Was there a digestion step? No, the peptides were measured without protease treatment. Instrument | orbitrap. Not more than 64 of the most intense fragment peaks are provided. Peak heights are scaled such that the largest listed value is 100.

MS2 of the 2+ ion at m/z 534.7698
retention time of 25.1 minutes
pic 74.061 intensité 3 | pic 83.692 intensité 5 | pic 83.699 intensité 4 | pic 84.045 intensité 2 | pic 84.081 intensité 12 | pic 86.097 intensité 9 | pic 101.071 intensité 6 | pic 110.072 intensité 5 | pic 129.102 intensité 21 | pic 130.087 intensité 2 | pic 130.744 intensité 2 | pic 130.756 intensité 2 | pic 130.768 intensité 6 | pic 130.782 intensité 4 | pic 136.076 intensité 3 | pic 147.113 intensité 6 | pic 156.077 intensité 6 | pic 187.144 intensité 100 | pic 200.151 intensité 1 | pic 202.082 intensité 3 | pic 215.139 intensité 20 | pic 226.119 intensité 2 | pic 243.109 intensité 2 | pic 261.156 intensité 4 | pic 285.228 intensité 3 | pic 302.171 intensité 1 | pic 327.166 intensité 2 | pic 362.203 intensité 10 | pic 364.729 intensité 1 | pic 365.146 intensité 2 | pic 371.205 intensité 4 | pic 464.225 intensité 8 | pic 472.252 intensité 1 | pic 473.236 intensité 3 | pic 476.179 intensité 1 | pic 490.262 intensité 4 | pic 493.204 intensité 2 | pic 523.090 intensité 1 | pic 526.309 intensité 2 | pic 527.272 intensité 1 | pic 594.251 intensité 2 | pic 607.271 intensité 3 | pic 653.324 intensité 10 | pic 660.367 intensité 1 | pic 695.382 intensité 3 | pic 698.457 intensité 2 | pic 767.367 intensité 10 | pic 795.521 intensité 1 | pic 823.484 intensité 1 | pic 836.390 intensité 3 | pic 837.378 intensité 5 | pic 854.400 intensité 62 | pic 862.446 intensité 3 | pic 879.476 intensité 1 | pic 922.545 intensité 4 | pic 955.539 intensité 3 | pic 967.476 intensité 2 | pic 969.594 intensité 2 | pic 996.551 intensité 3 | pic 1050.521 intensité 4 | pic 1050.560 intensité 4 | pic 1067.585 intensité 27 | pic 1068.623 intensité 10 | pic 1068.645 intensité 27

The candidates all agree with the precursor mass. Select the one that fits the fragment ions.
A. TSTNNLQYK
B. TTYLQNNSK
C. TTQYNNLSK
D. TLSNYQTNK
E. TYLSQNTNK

Answer: D (TLSNYQTNK). Matched ions (b and y): 2 for A, 2 for B, 2 for C, 11 for D and 4 for E.

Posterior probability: 0.99
Marked peaks: 74.061 [a1] | 84.045 [imm(Q-17)] | 84.081 [imm(K-17)] | 86.097 [imm(L/I)] | 101.071 [imm(Q)] | 129.102 [y1-18] | 130.087 [y1-17] | 136.076 [imm(Y)] | 147.113 [y1] | 187.144 [a2] | 202.082 [SN internal] | 215.139 [b2] | 261.156 [y2] | 302.171 [b3] | 327.166 [y5^2] | 362.203 [y3] | 365.146 [SNY internal] | 472.252 [y4-18] | 473.236 [y4-17] | 490.262 [y4] | 493.204 [SNYQ internal] | 653.324 [y5] | 767.367 [y6] | 836.390 [y7-18] | 837.378 [y7-17] | 854.400 [y7] | 967.476 [y8]